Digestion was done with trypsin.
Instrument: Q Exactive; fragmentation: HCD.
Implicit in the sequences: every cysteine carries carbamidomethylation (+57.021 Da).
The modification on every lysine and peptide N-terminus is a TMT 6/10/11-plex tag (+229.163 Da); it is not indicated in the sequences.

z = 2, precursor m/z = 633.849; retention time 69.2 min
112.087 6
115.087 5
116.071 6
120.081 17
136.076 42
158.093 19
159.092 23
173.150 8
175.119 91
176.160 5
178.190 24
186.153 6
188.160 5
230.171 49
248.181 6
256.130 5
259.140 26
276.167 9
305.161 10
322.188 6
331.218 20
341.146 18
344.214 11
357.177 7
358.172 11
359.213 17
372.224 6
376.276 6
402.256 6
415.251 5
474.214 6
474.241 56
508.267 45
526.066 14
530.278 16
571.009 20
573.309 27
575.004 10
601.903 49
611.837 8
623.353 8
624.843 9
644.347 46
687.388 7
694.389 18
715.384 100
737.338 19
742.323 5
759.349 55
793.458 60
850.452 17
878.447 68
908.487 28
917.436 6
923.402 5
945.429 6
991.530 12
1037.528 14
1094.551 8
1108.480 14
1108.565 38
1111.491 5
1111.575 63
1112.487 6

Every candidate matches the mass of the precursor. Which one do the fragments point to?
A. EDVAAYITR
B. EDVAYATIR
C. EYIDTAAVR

EDVAAYITR, listed as A.

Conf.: near certain
Assigned peaks:
ion	m/z
y(1) +R	175.119
y(2) +T	276.167
y(5) +AYI	623.353
y(6) +A	694.389
y(7) +V	793.458
y(8) +D	908.487
b(1) +E	359.213
b(2) +D	474.241
b(3) +V	573.309
b(4) +A	644.347
b(5) +A	715.384
b(6) +Y	878.447
b(7) +I	991.530
y(1)-NH3	158.093
y(2)-NH3	259.140
y(3)-NH3	372.224
a(1)	331.218
a(5)	687.388
a(6)	850.452
prec-H2O++	624.843
DVAA internal	357.177
R-NH3 immonium	112.087
Y immonium	136.076
tag ion	230.171
Likely co-fragmented peptide: NADNDWFR (2+, m/z 633.81): y(2) 322.188, b(2) 415.251, y(3) 508.267, b(3) 530.278, y(5) 737.338, b(5) 759.349, y(7) 923.402, b(6) 945.429